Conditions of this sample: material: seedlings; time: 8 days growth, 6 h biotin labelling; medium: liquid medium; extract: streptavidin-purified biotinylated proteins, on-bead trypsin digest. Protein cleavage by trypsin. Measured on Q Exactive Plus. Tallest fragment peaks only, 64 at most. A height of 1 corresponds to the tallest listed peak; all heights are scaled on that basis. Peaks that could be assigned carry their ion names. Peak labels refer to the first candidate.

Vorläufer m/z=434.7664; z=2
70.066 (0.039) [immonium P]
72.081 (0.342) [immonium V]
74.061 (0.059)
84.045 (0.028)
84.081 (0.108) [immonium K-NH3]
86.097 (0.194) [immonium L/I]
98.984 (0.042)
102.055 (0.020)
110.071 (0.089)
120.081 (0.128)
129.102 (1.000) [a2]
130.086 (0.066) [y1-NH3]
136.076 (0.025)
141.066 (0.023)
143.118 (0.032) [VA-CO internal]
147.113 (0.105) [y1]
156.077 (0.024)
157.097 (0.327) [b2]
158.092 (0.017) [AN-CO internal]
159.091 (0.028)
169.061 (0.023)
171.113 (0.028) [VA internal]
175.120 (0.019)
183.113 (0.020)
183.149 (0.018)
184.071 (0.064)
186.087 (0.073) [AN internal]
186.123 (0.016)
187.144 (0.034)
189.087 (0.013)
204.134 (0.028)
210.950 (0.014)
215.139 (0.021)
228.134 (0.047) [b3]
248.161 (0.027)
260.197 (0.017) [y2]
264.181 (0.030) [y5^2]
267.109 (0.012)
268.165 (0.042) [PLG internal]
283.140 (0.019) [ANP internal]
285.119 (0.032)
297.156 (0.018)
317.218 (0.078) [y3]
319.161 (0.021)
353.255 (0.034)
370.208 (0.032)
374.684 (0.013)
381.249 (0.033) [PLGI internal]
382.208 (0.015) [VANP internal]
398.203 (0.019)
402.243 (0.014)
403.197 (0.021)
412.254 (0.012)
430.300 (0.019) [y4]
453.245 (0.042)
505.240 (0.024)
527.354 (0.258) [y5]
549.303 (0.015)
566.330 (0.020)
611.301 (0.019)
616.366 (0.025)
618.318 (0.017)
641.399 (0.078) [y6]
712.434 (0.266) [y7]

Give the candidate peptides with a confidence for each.
GVANPLGIK (99%)

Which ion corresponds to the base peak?
m/z 129.102 is assigned as a2, that is, the first 2 residues (GV), charge 1+, minus CO.

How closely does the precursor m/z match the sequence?
m/z (calc) = 434.7662; error = +0.5 ppm.

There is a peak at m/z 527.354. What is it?
m/z 527.354 is identified as y5, representing the last 5 residues (PLGIK), charge 1+.

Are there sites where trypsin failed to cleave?
No site was missed.